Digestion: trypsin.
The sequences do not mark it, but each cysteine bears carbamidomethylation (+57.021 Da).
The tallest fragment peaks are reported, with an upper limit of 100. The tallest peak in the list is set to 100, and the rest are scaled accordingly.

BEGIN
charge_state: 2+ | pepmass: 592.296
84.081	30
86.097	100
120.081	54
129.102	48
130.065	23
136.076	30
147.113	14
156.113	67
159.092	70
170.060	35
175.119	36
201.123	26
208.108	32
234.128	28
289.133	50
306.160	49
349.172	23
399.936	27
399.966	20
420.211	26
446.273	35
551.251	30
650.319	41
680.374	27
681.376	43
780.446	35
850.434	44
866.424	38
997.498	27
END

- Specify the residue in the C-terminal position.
  Lysine, K.

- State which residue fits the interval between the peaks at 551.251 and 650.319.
  A residue mass of 99.068, that of valine (V), matches the observed gap of 99.068.

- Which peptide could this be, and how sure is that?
  1. WFSIVMASDK (0.99)

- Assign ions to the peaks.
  {"86.097": "imm L/I", "159.092": "imm W", "120.081": "imm F", "306.160": "a2", "129.102": "y1-18", "850.434": "y8", "650.319": "y6", "84.081": "imm K-17", "551.251": "y5", "997.498": "y9", "201.123": "internal SI", "420.211": "y4", "349.172": "y3", "147.113": "y1"}

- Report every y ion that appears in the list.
  y1, y3, y4, y5, y6, y8 and y9.